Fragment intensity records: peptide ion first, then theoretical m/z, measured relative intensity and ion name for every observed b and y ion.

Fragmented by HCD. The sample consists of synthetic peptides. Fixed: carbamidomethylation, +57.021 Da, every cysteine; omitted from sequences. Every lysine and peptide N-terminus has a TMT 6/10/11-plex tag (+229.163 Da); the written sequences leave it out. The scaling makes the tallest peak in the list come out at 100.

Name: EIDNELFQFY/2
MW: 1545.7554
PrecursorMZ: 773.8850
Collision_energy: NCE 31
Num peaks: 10
182.081 11 y1
329.150 17 y2
359.213 3 b1
457.208 2 y3
587.324 12 b3
701.367 12 b4
830.409 96 b5
943.493 100 b6
1090.562 40 b7
1218.620 26 b8

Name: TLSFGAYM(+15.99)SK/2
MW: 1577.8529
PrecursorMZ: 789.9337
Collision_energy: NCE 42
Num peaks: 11
331.218 100 b1
376.276 55 y1
444.302 55 b2
463.308 43 y2
531.334 63 b3
610.343 1 y3
678.402 17 b4
735.424 46 b5
773.406 1 y4
806.461 36 b6
969.524 12 b7

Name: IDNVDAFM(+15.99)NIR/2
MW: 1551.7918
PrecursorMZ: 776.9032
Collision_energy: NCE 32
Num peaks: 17
175.119 44 y1
288.203 8 y2
343.254 31 b1
402.246 10 y3
458.281 69 b2
572.324 24 b3
671.393 18 b4
767.387 20 y6
786.419 100 b5
857.457 49 b6
882.414 4 y7
1004.525 26 b7
1095.525 8 y9
1151.560 3 b8
1210.552 5 y10
1265.603 4 b9
1378.687 4 b10

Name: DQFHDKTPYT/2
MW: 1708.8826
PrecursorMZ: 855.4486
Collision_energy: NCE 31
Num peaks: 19
283.129 3 y2
345.197 34 b1
380.182 11 y3
473.256 17 b2
481.229 4 y4
615.338 43 b6 2+
620.324 23 b3
665.861 100 b7 2+
714.388 6 b8 2+
757.383 16 b4
795.919 66 b9 2+
838.487 54 y5
872.410 72 b5
953.514 18 y6
1090.573 15 y7
1229.668 3 b6
1237.641 7 y8
1330.716 6 b7
1365.700 6 y9